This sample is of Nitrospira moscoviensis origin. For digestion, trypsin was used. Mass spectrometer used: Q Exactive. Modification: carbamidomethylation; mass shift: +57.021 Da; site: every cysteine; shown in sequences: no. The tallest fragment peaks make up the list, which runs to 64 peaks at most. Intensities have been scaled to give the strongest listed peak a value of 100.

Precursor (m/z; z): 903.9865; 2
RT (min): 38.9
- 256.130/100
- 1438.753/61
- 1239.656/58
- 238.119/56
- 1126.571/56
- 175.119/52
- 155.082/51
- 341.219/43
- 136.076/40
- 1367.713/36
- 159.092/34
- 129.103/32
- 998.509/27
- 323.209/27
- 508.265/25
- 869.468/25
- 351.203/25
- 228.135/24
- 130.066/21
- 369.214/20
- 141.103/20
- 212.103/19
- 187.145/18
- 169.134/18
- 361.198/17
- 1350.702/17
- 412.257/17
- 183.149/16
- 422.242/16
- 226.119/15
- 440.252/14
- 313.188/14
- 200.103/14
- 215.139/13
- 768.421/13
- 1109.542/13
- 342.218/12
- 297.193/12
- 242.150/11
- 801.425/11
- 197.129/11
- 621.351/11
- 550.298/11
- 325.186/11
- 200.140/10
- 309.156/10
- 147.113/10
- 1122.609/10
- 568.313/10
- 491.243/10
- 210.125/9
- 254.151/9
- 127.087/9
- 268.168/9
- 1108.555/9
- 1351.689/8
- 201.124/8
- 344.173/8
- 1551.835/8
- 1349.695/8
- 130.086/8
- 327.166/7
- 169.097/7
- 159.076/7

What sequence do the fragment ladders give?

Precursor at m/z 903.9865 and 2+, hence neutral mass 1805.958 Da.

The y ladder begins at 19.018 (water plus a proton) and is read from the C-terminus:
y1 175.119: +156.101 = R
y2 361.198: +186.079 = W
y3 508.265: +147.067 = F
y4 621.351: +113.086 = L/I
y5 768.421: +147.070 = F
y6 869.468: +101.047 = T
y7 998.509: +129.041 = E
y8 1126.571: +128.062 = Q
y9 1239.656: +113.085 = L/I
y10 1367.713: +128.057 = Q
y11 1438.753: +71.040 = A
y12 1551.835: +113.082 = L/I
MH+ minus the last y ion: 255.13 = residues left unassigned

b ladder, starting at 1.007 for a proton, read from the N-terminus:
b2 155.082: +154.075 = tentatively G + P, order unknown
b3 256.130: +101.048 = T
b4 369.214: +113.084 = L/I
b5 440.252: +71.038 = A
b6 568.313: +128.061 = Q

Reading, N- to C-terminus: <gap 154.075>TLAQLQETFLFWR (unresolved stretches are given as masses). Mass does not tell L from I, so L stands for either.

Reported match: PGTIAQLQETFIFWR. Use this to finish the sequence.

The gap of 154.075 is PG, calculated 154.074.
Peptide mass: 1805.946 Da (calculated).

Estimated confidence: 0.99
Explained peaks: {"y1": 175.119, "y2": 361.198, "y3": 508.265, "y4": 621.351, "y5": 768.421, "y6": 869.468, "y7": 998.509, "y8": 1126.571, "y9": 1239.656, "y10": 1367.713, "y11": 1438.753, "y12": 1551.835, "b2": 155.082, "b3": 256.130, "b4": 369.214, "b5": 440.252, "b6": 568.313, "y2-NH3": 344.173, "y3-NH3": 491.243, "y8-H2O": 1108.555, "y8-NH3": 1109.542, "y10-H2O": 1349.695, "b3-H2O": 238.119, "b4-H2O": 351.203, "b5-H2O": 422.242, "b6-H2O": 550.298, "a2": 127.087, "a3": 228.135, "a4": 341.219, "a5": 412.257, "int(GT)": 159.076, "int(TI-CO)": 187.145, "int(TI-H2O)": 197.129, "int(AQ)": 200.103, "int(TI)": 215.139, "int(QL)": 242.150, "int(IAQ)": 313.188, "W immonium": 159.092}